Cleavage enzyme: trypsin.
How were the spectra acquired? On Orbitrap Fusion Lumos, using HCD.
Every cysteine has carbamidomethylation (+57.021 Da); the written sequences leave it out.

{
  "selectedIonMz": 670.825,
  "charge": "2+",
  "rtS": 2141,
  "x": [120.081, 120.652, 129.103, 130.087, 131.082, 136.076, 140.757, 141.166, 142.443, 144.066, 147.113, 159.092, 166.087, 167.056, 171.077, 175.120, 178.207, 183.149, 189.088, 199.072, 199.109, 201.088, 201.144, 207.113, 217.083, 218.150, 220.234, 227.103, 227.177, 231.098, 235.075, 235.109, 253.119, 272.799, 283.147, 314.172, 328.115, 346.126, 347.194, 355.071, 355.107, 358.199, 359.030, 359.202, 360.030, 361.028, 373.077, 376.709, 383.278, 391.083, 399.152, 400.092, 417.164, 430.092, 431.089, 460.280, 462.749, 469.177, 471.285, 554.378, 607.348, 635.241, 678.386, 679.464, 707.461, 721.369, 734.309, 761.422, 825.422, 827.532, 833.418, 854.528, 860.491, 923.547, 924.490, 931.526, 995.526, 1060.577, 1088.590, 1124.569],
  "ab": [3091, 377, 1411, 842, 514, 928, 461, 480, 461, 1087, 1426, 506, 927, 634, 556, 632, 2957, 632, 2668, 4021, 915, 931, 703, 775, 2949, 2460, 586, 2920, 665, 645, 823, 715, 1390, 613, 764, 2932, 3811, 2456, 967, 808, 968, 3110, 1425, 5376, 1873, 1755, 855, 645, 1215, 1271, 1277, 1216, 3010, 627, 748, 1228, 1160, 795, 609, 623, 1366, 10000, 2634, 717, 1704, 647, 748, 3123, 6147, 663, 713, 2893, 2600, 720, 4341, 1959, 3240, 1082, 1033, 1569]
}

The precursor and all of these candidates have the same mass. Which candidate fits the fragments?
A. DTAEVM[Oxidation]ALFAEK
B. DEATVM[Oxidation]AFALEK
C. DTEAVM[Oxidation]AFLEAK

(C)

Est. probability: 99%
Peak annotations: 120.081 -> imm(F), 129.103 -> y_1-H2O+, 130.087 -> y_1-NH3+, 147.113 -> y_1+, 189.088 -> a_2+, 199.072 -> b_2-H2O+, 217.083 -> b_2+, 218.150 -> y_2+, 314.172 -> internal LEA, 328.115 -> b_3-H2O+, 346.126 -> b_3+, 347.194 -> y_3+, 399.152 -> b_4-H2O+, 417.164 -> b_4+, 460.280 -> y_4+, 462.749 -> y_8++, 607.348 -> y_5+, 678.386 -> y_6+, 734.309 -> b_7+, 761.422 -> y_7-CH4SO+, 825.422 -> y_7+, 860.491 -> y_8-CH4SO+, 924.490 -> y_8+, 931.526 -> y_9-CH4SO+, 995.526 -> y_9+, 1060.577 -> y_10-CH4SO+, 1124.569 -> y_10+